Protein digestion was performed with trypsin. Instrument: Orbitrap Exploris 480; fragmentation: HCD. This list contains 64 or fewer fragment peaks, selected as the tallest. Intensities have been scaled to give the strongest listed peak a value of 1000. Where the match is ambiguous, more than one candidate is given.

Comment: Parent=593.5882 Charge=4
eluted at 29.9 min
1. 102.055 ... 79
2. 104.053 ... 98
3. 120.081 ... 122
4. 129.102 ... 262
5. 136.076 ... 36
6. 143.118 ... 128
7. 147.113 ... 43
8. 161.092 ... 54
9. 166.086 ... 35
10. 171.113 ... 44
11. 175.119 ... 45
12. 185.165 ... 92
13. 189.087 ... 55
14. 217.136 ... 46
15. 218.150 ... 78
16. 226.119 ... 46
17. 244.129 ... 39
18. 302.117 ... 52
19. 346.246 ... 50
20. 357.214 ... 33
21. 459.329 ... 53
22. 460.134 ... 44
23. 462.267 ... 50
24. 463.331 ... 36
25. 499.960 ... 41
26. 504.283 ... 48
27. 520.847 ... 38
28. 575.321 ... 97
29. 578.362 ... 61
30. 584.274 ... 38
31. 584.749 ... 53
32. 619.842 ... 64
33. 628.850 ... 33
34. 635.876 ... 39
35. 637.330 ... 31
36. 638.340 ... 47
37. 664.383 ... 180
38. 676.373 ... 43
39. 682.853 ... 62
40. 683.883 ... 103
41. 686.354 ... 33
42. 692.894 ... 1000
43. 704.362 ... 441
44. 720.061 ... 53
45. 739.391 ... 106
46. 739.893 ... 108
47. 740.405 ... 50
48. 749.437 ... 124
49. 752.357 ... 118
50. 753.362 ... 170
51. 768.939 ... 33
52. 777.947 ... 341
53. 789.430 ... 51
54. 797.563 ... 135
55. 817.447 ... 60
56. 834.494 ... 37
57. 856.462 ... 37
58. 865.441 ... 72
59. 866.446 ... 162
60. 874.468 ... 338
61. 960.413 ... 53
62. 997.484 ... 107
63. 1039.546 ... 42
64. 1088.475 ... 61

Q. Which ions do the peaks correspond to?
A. 147.113 (y1 +K), 218.150 (y2 +A), 346.246 (y3 +K), 459.329 (y4 +L), 797.563 (y7 +PKI), 463.331 (y8²⁺ +K), 520.847 (y9²⁺ +D), 578.362 (y10²⁺ +D), 635.876 (y11²⁺ +D), 664.383 (y12²⁺ +G), 692.894 (y13²⁺ +G), 462.267 (y13³⁺), 749.437 (y14²⁺ +L), 499.960 (y14³⁺), 777.947 (y15²⁺ +G), 834.494 (y16²⁺ +L), 244.129 (b2 +KD), 357.214 (b3 +I), 504.283 (b4 +F), 575.321 (b5 +A), 704.362 (b6 +E), 817.447 (b7 +L), 874.468 (b8 +G), 638.340 (b18³⁺), 129.102 (y1-H2O), 683.883 (y13-H2O²⁺), 768.939 (y15-H2O²⁺), 226.119 (b2-H2O), 686.354 (b6-H2O), 856.462 (b8-H2O), 143.118 (int LG-CO), 171.113 (int LG), 102.055 (imm(E)), 120.081 (imm(F))

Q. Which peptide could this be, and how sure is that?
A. KDIFAELGLGGDDDKPKILKAK
Certainty: 99%

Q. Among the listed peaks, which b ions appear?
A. b2, b3, b4, b5, b6, b7, b8 and b18.

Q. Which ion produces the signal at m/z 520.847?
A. Peak m/z 520.847 -> y9²⁺: the last 9 residues (DKPKILKAK), charge 2+.

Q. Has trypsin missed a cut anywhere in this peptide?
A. Cleavage was missed after K1, K17 and K20, for a total of 3.

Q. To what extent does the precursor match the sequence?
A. theoretical_mz=593.5862; error=+3.3 ppm.